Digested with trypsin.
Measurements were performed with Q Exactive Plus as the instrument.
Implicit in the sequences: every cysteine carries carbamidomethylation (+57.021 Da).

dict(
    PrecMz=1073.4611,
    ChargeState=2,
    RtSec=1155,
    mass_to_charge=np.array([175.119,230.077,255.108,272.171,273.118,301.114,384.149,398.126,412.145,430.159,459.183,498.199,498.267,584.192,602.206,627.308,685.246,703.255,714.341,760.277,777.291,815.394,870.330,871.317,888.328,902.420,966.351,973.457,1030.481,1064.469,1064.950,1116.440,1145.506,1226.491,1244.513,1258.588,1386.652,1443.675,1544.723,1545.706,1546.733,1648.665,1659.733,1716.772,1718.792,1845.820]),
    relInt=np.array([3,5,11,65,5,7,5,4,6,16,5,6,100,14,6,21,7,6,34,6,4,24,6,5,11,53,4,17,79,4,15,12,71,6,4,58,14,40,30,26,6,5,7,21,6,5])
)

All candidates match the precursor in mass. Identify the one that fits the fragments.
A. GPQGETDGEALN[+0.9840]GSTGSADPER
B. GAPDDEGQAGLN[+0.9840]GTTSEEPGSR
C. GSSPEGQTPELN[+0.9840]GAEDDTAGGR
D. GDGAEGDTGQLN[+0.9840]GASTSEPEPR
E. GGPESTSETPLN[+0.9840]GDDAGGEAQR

D = GDGAEGDTGQLN[+0.9840]GASTSEPEPR. b and y ions that find a matching peak: 1 for A, 1 for B, 1 for C, 27 for D and 1 for E.

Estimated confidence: confident
Annotated peaks: y(4) = 498.267 | y(10) = 1030.481 | y(11) = 1145.506 | y(2) = 272.171 | y(12) = 1258.588 | y(8) = 902.420 | y(14) = 1443.675 | y(6) = 714.341 | y(15) = 1544.723 | y(7) = 815.394 | y(5) = 627.308 | y(17) = 1716.772 | y(9) = 973.457 | b(5) = 430.159 | prec-17^2+ = 1064.950 | b(7)-18 = 584.192 | y(13) = 1386.652 | b(12) = 1116.440 | b(10) = 888.328 | b(4) = 301.114 | y(16) = 1659.733 | b(8)-18 = 685.246 | b(10)-18 = 870.330 | b(9) = 760.277 | b(14)-18 = 1226.491 | b(5)-18 = 412.145 | b(8) = 703.255 | b(7) = 602.206 | y(18) = 1845.820 | b(3) = 230.077 | b(18) = 1648.665 | a(4) = 273.118 | b(10)-17 = 871.317 | b(14) = 1244.513 | prec-18^2+ = 1064.469 | y(1) = 175.119